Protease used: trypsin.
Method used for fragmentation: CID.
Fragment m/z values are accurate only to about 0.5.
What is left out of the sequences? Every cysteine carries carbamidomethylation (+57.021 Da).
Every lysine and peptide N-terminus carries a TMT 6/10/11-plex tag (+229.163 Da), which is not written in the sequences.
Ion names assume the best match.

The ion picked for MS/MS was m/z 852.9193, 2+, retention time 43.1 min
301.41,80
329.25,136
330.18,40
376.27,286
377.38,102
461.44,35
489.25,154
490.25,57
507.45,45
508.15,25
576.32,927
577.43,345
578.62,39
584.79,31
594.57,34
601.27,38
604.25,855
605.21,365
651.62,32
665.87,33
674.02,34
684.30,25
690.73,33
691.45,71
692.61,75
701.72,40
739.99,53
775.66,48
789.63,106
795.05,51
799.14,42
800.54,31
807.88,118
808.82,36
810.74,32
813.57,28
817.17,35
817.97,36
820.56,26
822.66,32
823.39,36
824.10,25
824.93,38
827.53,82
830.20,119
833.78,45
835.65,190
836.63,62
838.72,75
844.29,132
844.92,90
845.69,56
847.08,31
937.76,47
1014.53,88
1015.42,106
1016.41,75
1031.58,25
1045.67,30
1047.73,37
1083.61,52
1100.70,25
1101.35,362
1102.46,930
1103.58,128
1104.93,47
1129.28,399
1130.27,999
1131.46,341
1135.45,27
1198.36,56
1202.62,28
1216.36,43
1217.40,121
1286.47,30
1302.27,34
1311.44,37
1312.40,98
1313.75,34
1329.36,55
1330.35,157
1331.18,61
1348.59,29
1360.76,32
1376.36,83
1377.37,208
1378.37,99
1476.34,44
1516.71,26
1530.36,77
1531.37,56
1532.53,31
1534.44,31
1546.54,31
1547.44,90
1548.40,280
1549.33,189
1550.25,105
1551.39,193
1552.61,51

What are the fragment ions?
376.27 y1, 1014.53 y6, 1101.35 y7, 1376.36 y9, 329.25 b1, 604.25 b3, 1129.28 b7, 1083.61 y7-H2O, 1311.44 b9-H2O, 489.25 b2 or y2, 576.32 y3 or a3, 377.38 y1 isotope, 605.21 b3 isotope

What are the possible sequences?
VCDSCYDSIK - 0.99

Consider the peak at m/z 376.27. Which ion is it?
The peak at m/z 376.27 is the ion y1, which here means the last residue (K), charge 1+.

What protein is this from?
WD repeat and FYVE domain-containing protein 1 (WDFY1, Q8IWB7, Homo sapiens), residues 343 to 352 (not unique: other genes encoding it, 1).

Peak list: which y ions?
y1, y6, y7 and y9.

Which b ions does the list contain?
b1, b3 and b7.